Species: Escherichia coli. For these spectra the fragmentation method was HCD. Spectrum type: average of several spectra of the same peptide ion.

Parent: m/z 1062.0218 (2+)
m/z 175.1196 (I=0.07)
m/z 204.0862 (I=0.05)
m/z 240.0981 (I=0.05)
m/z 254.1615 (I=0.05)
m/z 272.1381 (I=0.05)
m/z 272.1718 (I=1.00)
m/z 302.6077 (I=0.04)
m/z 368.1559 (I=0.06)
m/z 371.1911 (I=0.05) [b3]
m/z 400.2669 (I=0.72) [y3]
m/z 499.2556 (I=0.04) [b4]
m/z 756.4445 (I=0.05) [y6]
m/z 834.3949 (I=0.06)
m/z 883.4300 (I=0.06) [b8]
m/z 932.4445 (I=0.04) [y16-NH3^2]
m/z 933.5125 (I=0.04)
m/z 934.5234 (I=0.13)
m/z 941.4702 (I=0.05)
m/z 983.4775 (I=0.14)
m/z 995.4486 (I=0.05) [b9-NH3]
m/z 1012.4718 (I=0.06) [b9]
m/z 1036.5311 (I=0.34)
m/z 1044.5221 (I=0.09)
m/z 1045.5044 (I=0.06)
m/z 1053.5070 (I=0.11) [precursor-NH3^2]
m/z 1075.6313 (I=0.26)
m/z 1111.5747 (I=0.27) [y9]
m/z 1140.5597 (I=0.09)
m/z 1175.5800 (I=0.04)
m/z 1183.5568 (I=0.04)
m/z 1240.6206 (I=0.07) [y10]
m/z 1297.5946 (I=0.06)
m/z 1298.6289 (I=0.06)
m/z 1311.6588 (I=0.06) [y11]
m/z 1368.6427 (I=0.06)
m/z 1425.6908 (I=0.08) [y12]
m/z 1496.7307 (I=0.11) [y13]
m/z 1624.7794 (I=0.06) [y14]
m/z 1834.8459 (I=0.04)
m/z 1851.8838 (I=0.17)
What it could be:
1. LEQQQANAEPEEQIDPRK (prob. 99%)
Modifications: none
Formula: C88H143N27O34
Calculated mass: 2122.0291 Da
Intensity explained: 37%
Order taken from the database: L1-Q3, P10-E12, Q13-D15, P16-K18